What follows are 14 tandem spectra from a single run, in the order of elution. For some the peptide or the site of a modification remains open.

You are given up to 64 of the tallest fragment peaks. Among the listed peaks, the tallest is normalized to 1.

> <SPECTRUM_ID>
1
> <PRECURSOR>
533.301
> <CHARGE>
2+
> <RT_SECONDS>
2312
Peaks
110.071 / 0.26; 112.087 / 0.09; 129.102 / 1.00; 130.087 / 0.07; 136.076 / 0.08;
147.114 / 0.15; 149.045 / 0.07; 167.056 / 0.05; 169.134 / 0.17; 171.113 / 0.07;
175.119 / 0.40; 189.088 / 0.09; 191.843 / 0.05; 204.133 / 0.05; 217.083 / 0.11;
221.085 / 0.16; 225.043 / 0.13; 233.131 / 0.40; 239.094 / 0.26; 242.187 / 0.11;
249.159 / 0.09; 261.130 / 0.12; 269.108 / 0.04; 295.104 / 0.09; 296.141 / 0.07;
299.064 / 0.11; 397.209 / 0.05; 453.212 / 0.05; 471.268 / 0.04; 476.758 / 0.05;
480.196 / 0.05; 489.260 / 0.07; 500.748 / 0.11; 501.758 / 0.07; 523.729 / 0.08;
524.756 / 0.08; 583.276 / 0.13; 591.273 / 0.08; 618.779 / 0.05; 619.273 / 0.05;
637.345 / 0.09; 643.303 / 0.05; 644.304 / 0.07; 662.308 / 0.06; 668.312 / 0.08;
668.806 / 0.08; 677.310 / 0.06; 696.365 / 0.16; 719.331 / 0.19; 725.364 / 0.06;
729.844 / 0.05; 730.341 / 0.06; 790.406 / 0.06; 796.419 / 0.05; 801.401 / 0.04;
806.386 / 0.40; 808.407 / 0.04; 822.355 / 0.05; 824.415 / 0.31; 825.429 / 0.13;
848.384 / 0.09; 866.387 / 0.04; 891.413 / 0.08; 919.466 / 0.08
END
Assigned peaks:
  147.114 y(1) +K
  397.209 y(3) +SY
  583.276 y(5) +GE
  696.365 y(6) +L
  824.415 y(7) +Q
  476.758 y(8)++ +K
  242.187 b(2) +LK
  129.102 y(1)-H2O
  130.087 y(1)-NH3
  136.076 imm Y
Interpretation: LKQLGESYK (prob. 90%)
Explained intensity: 28% | Bond coverage: 6 of 8 | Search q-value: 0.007 | Order taken from the database: G5-E6, S7-Y8

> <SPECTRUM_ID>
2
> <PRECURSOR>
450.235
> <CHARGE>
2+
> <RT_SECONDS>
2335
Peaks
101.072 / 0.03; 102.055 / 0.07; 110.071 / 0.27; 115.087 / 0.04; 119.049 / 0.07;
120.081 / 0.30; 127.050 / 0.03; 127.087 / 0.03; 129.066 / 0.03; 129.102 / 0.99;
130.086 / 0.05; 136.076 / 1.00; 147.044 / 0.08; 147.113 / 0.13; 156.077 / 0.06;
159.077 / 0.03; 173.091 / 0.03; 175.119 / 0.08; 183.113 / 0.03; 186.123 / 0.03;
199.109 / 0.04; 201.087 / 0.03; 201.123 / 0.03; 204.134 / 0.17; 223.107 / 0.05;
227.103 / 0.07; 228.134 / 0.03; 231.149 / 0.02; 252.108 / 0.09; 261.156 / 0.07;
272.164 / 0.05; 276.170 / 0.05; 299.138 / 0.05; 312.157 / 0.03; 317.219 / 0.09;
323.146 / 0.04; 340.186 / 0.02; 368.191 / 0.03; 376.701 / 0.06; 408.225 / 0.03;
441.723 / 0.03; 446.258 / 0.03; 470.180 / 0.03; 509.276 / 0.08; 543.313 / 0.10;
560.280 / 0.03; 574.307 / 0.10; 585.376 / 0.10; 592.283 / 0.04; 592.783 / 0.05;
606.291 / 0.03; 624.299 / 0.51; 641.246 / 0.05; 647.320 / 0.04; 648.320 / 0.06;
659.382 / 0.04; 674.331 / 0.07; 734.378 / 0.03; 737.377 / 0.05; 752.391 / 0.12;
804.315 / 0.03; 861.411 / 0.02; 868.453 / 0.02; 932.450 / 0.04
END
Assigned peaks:
  147.113 y(1) +K
  204.134 y(2) +G
  261.156 y(3) +G
  408.225 y(4) +F
  509.276 y(5) +T
  624.299 y(6) +D
  752.391 y(7) +K
  376.701 y(7)++
  276.170 b(2) +FK
  129.102 y(1)-H2O
  130.086 y(1)-NH3
  186.123 y(2)-H2O
  606.291 y(6)-H2O
  734.378 y(7)-H2O
  368.191 y(7)-NH3++
  441.723 prec-NH3++
  120.081 imm F
Interpretation: FKDTFGGK (prob. 99%)
Explained intensity: 44% | Bond coverage: 7 of 7 | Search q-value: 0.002 | Order taken from the database: none
Probable second peptide in the scan: YGGHAM(+15.99)GNPELGK [z=3] - y(3) 317.219, y(4) 446.258, y(5) 543.313, y(8) 861.411, y(9) 932.450

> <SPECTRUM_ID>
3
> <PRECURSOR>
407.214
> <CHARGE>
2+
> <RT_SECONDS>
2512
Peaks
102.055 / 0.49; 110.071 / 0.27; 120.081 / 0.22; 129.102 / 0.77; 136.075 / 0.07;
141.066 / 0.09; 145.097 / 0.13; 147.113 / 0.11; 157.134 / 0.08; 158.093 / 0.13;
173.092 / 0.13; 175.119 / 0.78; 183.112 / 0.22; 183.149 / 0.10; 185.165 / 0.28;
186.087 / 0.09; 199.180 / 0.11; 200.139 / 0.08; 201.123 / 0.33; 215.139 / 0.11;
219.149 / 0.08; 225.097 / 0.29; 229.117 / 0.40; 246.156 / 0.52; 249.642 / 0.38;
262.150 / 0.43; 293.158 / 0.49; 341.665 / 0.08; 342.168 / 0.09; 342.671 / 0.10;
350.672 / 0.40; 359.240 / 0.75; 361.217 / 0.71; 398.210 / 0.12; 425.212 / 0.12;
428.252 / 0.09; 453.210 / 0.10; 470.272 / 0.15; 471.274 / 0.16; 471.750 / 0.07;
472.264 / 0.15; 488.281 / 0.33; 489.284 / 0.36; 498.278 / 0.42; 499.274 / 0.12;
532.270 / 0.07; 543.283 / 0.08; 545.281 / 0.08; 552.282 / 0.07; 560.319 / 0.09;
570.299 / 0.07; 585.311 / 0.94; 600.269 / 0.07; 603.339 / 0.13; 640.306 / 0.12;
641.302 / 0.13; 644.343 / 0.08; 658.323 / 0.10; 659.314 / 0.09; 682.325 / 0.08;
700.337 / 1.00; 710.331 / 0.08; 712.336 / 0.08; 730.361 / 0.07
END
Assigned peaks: none
Interpretation: none found

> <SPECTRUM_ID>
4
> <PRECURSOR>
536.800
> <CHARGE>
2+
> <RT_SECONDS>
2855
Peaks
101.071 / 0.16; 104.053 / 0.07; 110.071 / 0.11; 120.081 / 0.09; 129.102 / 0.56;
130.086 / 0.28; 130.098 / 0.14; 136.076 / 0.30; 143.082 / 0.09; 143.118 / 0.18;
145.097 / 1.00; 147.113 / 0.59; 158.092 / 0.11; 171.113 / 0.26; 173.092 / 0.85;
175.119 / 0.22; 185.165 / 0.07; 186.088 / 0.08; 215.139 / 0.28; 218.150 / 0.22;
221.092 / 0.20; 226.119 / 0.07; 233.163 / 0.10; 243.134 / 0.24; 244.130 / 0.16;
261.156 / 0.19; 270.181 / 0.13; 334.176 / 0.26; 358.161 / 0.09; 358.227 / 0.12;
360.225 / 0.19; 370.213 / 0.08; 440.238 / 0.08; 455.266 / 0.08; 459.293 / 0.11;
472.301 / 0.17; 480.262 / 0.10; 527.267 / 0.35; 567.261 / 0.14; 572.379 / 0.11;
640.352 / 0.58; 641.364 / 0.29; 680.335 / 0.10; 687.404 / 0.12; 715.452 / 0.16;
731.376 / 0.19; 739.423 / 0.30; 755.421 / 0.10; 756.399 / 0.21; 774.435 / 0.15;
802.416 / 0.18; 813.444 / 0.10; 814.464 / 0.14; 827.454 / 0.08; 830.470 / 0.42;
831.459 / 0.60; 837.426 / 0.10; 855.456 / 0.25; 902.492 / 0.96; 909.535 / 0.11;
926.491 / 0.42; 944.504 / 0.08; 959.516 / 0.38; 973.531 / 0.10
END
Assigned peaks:
  147.113 y(1) +K
  218.150 y(2) +A
  715.452 y(6)
  358.227 y(6)++
  830.470 y(7) +D
  959.516 y(8) +E
  480.262 y(8)++
  243.134 b(2) +IE
  358.161 b(3) +D
  855.456 b(7)
  926.491 b(8) +A
  129.102 y(1)-H2O
  130.086 y(1)-NH3
  813.444 y(7)-NH3
  215.139 a(2)
Interpretation: IEDLREVAK (prob. 85%)
Explained intensity: 29% | Bond coverage: 5 of 8 | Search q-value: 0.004 | Order taken from the database: L4-V7
Probable second peptide in the scan: TAAGSDLVVNK [z=2] - b(2) 173.092, b(3) 244.130, y(2) 261.156, y(3) 360.225, y(4) 459.293, y(5) 572.379, y(6) 687.404, y(7) 774.435, y(8) 831.459, y(9) 902.492, y(10) 973.531

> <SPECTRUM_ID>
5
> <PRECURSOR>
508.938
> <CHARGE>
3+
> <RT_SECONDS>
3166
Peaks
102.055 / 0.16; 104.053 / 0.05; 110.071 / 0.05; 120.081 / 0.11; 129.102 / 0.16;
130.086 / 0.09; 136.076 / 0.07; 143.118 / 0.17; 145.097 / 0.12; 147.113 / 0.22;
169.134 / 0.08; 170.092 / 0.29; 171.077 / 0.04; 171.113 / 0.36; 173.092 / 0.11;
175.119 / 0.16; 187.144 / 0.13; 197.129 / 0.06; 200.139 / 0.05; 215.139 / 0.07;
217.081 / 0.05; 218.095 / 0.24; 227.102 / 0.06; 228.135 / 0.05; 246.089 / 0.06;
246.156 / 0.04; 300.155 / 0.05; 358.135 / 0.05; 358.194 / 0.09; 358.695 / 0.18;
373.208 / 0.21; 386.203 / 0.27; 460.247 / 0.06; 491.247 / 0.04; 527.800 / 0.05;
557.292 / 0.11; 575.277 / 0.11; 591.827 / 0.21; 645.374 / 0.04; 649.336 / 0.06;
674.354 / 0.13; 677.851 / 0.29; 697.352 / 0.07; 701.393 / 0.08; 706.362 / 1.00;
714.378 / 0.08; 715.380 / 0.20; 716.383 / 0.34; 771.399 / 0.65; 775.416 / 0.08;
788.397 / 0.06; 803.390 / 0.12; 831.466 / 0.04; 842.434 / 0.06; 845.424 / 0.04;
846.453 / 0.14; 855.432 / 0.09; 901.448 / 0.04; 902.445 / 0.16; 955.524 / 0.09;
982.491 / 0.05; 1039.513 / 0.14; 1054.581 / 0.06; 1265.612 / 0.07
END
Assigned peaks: none
Interpretation: no confident match

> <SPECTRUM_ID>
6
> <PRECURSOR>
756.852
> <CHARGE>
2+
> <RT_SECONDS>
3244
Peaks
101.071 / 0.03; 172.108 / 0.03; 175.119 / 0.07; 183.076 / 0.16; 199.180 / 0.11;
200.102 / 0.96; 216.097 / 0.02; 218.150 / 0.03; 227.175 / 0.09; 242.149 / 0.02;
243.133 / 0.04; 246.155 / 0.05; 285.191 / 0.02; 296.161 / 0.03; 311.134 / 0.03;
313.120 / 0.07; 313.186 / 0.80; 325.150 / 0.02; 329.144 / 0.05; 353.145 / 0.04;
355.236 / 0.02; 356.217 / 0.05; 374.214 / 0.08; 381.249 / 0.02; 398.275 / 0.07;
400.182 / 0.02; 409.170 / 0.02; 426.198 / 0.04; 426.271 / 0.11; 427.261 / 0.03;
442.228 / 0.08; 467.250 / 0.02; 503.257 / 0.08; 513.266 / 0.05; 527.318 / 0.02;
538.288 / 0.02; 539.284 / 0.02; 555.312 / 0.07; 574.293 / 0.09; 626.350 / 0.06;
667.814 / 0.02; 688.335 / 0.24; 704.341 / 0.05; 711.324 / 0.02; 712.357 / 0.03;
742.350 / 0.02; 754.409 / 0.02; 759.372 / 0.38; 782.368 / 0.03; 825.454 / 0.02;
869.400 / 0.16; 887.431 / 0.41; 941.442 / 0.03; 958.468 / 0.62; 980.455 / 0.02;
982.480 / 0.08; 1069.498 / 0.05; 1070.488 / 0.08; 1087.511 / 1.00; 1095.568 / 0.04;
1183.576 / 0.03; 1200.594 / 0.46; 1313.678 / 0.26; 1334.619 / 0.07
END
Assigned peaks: none
Interpretation: unassigned
Part of the spectrum fits: AQLIEAQANAEQAR [z=2] - y(1) 175.119, b(2) 200.102, y(2) 246.155, b(3) 313.186, y(3) 374.214, b(4) 426.271, y(4) 503.257, b(5) 555.312, y(5) 574.293, b(6) 626.350, y(6) 688.335, b(7) 754.409, y(7) 759.372, y(8) 887.431, y(9) 958.468, y(10) 1087.511, y(11) 1200.594, y(12) 1313.678

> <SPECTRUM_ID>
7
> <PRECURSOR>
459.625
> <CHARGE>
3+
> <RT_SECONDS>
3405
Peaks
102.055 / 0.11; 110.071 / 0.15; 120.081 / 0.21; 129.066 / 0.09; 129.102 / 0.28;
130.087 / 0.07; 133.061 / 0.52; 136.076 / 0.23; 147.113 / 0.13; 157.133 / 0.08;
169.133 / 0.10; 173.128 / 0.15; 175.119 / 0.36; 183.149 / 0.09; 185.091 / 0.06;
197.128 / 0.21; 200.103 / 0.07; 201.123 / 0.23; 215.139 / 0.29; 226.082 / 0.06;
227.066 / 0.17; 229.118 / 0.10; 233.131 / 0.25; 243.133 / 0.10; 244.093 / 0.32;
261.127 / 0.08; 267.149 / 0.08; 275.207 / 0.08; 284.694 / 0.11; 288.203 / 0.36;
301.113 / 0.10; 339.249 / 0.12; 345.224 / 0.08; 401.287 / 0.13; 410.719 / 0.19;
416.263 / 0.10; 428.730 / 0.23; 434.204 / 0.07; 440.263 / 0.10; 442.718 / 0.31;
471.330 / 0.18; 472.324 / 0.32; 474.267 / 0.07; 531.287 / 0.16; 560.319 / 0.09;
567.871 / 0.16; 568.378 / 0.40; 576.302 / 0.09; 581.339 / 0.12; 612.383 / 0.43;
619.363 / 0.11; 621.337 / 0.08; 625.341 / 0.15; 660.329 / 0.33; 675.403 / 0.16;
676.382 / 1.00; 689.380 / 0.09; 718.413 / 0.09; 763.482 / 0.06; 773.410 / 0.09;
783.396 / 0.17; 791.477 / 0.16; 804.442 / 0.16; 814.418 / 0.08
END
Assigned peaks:
  147.113 y(1) +K
  275.207 y(2) +K
  471.330 y(4) +PV
  568.378 y(5) +P
  284.694 y(5)++
  567.871 y(10)++
  243.133 b(2) +EL
  129.102 y(1)-H2O
  130.087 y(1)-NH3
  581.339 b(5)-H2O
  791.477 b(7)-H2O
  102.055 a(1)
  215.139 a(2)
Interpretation: ELSIRPIPPVKK (prob. 90%)
Explained intensity: 19% | Bond coverage: 5 of 11 | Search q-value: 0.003 | Order taken from the database: E1-L2, S3-I7, P9-V10
Probable second peptide in the scan: DQGM(+15.99)AILR [z=2] - y(1) 175.119, b(2) 244.093, y(2) 288.203, b(3) 301.113, y(3) 401.287, y(4) 472.324, y(5) 619.363, y(6) 676.382, y(7) 804.442

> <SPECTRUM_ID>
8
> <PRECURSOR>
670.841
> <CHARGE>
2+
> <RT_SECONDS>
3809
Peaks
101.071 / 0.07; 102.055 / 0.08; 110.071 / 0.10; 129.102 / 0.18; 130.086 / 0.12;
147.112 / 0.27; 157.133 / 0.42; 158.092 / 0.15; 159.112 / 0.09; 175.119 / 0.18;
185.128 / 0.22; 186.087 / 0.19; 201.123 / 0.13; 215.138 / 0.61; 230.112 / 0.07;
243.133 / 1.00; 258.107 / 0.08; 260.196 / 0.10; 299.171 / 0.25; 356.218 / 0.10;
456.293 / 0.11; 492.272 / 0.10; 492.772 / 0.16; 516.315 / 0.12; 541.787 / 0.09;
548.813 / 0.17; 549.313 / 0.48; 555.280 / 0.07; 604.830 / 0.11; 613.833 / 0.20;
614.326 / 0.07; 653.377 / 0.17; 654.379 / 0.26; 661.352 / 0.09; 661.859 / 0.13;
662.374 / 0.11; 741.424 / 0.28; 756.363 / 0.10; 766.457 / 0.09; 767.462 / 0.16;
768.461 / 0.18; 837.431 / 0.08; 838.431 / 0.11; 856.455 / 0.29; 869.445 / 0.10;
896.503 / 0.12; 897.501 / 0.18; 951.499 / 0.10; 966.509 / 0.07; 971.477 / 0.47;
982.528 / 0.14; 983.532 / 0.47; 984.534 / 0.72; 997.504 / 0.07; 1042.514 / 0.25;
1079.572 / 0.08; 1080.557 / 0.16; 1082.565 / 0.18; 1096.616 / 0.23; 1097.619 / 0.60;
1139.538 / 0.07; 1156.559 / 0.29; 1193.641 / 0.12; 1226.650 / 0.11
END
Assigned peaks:
  175.119 y(1) +R
  741.424 y(7)
  856.455 y(8) +D
  971.477 y(9) +D
  1042.514 y(10) +A
  1156.559 y(11) +N
  185.128 b(2) +AI
  299.171 b(3) +N
  158.092 y(1)-NH3
  1139.538 y(11)-NH3
  157.133 a(2)
  102.055 imm E
Interpretation: AINADDAPEAVVR (prob. 95%)
Explained intensity: 23% | Bond coverage: 6 of 12 | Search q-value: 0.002 | Order taken from the database: A1-I2, A7-V12
Probable second peptide in the scan: LEISELHQQLK [z=2] - y(1) 147.112, b(2) 243.133, y(2) 260.196, b(3) 356.218, y(4) 516.315, y(6) 766.457, y(8) 982.528

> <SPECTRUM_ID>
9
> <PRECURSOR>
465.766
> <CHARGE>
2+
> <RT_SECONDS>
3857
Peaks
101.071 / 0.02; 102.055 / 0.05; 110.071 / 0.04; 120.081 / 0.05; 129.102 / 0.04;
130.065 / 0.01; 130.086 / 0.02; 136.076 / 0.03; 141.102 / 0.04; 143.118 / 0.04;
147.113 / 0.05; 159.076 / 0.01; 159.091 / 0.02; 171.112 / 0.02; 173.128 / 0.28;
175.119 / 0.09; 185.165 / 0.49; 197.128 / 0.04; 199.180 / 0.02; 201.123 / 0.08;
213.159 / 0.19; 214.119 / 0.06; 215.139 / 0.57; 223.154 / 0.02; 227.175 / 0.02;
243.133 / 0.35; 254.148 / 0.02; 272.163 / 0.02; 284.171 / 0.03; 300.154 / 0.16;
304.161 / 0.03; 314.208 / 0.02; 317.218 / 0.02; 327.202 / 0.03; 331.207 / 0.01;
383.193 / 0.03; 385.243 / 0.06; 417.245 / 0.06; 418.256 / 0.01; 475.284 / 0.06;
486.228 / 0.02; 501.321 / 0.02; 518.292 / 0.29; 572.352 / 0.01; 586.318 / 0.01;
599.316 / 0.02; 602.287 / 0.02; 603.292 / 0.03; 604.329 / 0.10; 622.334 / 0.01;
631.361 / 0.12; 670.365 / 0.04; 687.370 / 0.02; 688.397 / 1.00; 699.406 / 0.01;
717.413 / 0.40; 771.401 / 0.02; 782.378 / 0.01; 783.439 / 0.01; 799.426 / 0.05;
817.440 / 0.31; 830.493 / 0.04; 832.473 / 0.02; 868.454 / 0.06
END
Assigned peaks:
  175.119 y(1) +R
  304.161 y(2) +E
  417.245 y(3) +I
  518.292 y(4) +T
  688.397 y(6) +GI
  817.440 y(7) +E
  243.133 b(2) +LE
  300.154 b(3) +G
  799.426 y(7)-H2O
  215.139 a(2)
  272.163 a(3)
  143.118 internal-GI-CO
  171.112 internal-GI
  385.243 internal-GITI
  102.055 imm E
Interpretation: LEGITIER (prob. 95%)
Explained intensity: 53% | Bond coverage: 7 of 7 | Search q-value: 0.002 | Order taken from the database: none
Probable second peptide in the scan: TVLVNPTALSDHK [z=3] - y(1) 147.113, b(2) 201.123, y(2) 284.171, b(3) 314.208, y(4) 486.228, y(5) 599.316, y(7) 771.401, y(8) 868.454

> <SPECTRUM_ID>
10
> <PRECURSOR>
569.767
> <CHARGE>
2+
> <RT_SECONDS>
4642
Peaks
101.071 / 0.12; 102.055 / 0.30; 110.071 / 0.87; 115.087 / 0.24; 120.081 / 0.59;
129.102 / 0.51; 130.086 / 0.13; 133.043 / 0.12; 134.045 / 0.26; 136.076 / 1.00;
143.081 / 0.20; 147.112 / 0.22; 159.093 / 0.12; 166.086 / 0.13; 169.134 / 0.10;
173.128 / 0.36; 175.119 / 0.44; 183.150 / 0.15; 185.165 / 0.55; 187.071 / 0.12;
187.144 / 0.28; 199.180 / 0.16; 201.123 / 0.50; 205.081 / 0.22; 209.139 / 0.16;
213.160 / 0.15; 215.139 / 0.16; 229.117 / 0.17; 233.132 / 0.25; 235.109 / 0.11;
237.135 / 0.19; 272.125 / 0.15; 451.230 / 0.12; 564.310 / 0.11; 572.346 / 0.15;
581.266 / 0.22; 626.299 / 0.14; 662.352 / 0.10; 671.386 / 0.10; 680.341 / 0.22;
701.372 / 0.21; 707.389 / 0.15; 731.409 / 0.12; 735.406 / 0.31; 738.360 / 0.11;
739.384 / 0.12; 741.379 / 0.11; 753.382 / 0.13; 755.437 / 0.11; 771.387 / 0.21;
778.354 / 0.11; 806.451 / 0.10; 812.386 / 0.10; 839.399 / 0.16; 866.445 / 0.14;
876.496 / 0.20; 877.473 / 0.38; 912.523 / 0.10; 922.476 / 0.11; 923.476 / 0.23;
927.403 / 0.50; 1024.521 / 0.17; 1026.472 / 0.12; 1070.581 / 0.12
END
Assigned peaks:
  134.045 y(1) +D
  205.081 y(2) +A
  201.123 b(2) +TV
  771.387 b(8)
  187.071 y(2)-H2O
  753.382 b(8)-H2O
  173.128 a(2)
  102.055 imm E
  136.076 imm Y
Interpretation: TVIEAAGEYAD (prob. 70%)
Probable second peptide in the scan: HVESQVLGDTHGNVVHLFER [z=4] - y(1) 175.119, b(2) 237.135, y(3) 451.230, y(4) 564.310, b(5) 581.266, b(6) 680.341, y(5) 701.372, y(9) 1070.581

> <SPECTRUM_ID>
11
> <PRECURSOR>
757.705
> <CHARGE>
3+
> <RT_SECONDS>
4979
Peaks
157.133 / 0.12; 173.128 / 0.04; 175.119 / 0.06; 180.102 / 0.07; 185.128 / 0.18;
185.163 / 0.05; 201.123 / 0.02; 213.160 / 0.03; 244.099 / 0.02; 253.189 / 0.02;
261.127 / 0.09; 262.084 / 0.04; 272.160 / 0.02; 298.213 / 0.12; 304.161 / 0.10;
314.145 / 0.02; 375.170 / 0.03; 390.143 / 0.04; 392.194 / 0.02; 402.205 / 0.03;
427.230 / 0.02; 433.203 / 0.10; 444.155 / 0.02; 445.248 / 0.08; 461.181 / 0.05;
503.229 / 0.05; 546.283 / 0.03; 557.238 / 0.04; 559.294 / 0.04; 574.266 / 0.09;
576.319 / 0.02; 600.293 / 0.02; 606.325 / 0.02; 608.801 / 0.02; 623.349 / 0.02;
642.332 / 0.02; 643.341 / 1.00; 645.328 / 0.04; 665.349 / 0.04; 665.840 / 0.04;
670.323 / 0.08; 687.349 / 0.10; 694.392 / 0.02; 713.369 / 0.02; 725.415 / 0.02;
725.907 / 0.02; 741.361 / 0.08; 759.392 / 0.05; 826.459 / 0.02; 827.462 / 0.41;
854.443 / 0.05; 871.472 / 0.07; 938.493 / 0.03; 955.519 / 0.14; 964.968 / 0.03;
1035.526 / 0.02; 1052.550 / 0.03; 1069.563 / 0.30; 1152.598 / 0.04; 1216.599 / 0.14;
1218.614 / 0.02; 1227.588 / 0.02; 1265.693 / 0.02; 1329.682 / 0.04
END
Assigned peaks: none
Interpretation: not identified
Part of the spectrum fits: AIIM(+15.99)NQALPIEER [z=2] - y(1) 175.119, b(2) 185.128, b(3) 298.213, y(2) 304.161, y(3) 433.203, b(4) 445.248, b(5) 559.294, y(5) 643.341, b(6) 687.349, y(7) 827.462, b(8) 871.472, y(8) 955.519, y(9) 1069.563, y(10) 1216.599, y(11) 1329.682

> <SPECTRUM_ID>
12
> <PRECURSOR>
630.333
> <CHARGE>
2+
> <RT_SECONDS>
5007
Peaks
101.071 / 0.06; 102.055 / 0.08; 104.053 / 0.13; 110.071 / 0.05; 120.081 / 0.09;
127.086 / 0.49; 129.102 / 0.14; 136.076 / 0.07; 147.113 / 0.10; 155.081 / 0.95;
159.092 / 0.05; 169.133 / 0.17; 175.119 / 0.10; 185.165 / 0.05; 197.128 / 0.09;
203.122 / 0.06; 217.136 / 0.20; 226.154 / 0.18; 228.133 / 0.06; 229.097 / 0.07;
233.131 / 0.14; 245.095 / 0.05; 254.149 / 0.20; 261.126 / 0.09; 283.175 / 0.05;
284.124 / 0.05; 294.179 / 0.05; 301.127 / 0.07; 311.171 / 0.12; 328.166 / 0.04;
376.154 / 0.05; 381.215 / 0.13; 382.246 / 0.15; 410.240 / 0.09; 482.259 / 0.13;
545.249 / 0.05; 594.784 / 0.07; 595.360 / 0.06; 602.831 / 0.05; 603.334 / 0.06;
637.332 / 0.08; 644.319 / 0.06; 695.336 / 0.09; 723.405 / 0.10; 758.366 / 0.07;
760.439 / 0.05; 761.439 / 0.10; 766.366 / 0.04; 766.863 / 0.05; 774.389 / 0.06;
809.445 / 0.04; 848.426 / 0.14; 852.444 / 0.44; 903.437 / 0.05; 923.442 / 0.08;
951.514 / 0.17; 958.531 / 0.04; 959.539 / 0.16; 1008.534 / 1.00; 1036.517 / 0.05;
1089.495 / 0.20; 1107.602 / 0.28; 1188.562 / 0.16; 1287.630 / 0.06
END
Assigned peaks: none
Interpretation: no confident match
Part of the spectrum fits: M(+15.99)LDPMVVGEEHYEVAR [z=3] - y(1) 175.119, b(2) 261.126, b(3) 376.154, y(5) 637.332, y(6) 774.389, y(7) 903.437, y(9) 1089.495, y(10) 1188.562, y(11) 1287.630

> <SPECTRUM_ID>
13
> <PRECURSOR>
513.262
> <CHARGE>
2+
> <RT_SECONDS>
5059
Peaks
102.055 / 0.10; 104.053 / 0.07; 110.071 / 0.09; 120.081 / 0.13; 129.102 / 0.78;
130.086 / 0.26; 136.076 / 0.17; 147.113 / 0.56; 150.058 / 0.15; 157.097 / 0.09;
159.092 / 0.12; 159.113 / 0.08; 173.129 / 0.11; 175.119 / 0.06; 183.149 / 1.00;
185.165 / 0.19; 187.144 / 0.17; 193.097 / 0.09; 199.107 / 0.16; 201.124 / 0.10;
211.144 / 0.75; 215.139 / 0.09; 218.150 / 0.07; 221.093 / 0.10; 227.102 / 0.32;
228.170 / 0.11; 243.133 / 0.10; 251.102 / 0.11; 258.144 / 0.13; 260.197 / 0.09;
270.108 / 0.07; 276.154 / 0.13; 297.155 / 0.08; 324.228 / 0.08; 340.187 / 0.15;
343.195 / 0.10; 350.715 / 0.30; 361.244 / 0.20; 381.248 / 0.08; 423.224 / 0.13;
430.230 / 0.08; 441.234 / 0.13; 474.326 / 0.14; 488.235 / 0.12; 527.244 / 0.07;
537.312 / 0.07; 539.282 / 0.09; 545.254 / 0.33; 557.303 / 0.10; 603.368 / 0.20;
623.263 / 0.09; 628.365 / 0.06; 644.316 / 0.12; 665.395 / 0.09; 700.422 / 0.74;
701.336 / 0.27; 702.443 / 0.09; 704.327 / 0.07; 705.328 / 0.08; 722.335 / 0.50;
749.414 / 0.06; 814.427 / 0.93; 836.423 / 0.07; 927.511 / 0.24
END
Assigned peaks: none
Interpretation: unassigned
Part of the spectrum fits: VKDYTDLPEITLK [z=3] - y(1) 147.113, b(2) 228.170, y(2) 260.197, b(3) 343.195, y(3) 361.244, y(4) 474.326, y(5) 603.368, y(6) 700.422, b(6) 722.335

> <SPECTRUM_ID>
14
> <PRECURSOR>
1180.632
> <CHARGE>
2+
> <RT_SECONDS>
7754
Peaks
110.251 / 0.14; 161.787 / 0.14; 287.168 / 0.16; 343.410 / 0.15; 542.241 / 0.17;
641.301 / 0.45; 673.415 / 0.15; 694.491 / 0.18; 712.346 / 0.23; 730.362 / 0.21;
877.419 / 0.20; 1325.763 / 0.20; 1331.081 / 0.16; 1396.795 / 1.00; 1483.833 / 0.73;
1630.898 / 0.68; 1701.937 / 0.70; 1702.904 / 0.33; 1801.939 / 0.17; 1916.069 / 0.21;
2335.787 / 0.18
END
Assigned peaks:
  673.415 y(7)
  1396.795 y(14)
  1483.833 y(15) +S
  1630.898 y(16) +F
  1701.937 y(17) +A
  877.419 b(10)
  542.241 b(7)-H2O
  641.301 b(8)-H2O
  712.346 b(9)-H2O
Interpretation: GTGVMGGVAFSPLAEEALAATLGIK (prob. 60%)

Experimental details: Enzyme: trypsin. Note that the data were acquired on Orbitrap Exploris 480 with HCD fragmentation.